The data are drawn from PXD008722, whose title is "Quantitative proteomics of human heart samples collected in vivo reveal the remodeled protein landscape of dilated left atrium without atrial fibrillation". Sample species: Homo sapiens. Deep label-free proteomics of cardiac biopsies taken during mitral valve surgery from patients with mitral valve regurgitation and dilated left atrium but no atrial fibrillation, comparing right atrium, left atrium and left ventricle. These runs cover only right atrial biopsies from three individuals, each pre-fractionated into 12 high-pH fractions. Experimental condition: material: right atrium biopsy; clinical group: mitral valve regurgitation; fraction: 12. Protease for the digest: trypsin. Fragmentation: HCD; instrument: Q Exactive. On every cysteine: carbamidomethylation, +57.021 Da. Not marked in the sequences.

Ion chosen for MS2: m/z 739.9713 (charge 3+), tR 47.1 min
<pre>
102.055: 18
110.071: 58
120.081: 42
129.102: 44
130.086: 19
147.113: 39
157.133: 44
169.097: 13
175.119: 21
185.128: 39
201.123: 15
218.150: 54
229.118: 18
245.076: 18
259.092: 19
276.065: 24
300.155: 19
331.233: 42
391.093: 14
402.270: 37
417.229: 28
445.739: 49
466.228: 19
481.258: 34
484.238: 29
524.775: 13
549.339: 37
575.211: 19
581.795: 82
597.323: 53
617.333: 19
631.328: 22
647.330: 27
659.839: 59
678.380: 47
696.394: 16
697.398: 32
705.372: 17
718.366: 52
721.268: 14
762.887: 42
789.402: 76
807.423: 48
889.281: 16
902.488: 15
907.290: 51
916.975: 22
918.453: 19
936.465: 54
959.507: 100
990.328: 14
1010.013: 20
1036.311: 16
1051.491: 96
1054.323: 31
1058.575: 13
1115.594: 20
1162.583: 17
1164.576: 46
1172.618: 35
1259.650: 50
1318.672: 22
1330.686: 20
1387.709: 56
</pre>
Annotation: 1051.491 (y_9) | 218.150 (y_2) | 936.465 (y_8) | 907.290 (b_8) | 807.423 (y_7) | 678.380 (y_6) | 1164.576 (y_10) | 157.133 (a_2) | 129.102 (y_1-H2O) | 331.233 (y_3) | 120.081 (F immonium) | 185.128 (b_2) | 147.113 (y_1) | 402.270 (y_4) | 549.339 (y_5) | 1054.323 (b_9) | 276.065 (internal-DC) | 918.453 (y_8-H2O) | 575.211 (b_5) | 300.155 (b_3) | 130.086 (y_1-NH3) | 259.092 (internal-EE) | 102.055 (E immonium) | 245.076 (internal-DE) | 229.118 (internal-LD) | 1036.311 (b_9-H2O) | 889.281 (b_8-H2O) | 201.123 (y_2-NH3) | 391.093 (internal-DCD) | 990.328 (b_9-CH4SO)
Best match: LADCDCDGM[+15.9949]LDEEEFALAK (firm)
Mods: oxidation on M9; Monoisotopic mass: 2216.8912 Da; Error: +0.4 ppm; Bonds covered: 14 of 18; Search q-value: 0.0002; Residues the ladder does not order: L1-A2, C4-D5, C6-G8